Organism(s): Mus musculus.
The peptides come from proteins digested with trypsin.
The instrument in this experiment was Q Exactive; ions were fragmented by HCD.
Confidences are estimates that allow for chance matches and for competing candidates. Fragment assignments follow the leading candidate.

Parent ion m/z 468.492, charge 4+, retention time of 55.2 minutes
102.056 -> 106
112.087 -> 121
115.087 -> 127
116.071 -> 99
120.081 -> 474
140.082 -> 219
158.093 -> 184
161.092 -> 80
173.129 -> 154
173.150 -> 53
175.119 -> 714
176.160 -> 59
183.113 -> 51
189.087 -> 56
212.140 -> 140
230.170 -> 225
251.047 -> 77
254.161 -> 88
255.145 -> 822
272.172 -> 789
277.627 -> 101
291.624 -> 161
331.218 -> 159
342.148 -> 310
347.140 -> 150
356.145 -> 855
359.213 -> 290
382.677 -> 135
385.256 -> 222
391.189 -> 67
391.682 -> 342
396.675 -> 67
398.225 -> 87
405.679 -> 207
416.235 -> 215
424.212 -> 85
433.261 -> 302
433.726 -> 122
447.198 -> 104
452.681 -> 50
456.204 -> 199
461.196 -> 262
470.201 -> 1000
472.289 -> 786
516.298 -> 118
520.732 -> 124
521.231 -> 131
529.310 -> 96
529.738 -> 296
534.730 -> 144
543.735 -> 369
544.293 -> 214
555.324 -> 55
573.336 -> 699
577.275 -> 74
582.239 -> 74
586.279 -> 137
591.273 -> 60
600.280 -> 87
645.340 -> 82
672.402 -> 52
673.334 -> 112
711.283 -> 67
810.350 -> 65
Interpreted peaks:
y(1) +R	175.119
y(2) +P	272.172
y(3) +L	385.256
y(4) +S	472.289
y(5) +T	573.336
y(6) +V	672.402
b(1) +(tmt)-E	359.213
b(2) +G	416.235
b(3) +Q	544.293
b(4) +E(ca)	711.283
b(5) +V	810.350
y(1)-NH3	158.093
y(2)-H2O	254.161
y(2)-NH3	255.145
y(5)-H2O	555.324
b(2)-H2O	398.225
a(1)	331.218
a(3)	516.298
int(TS-CO)	161.092
int(TS)	189.087
Imm-E	102.056
Imm-R-NH3	112.087
Imm-F	120.081
whole tag	230.170
Peptide matches:
1. (tmt)-EGQEVEFLVTSLPR with a calcium ion in place of two protons (+37.947 Da) (unlocalised) (90%)
Protein: Laminin subunit beta-2 (Lamb2, Q61292) | Taxon: Mus musculus | Precursor neutral mass: 1869.939 Da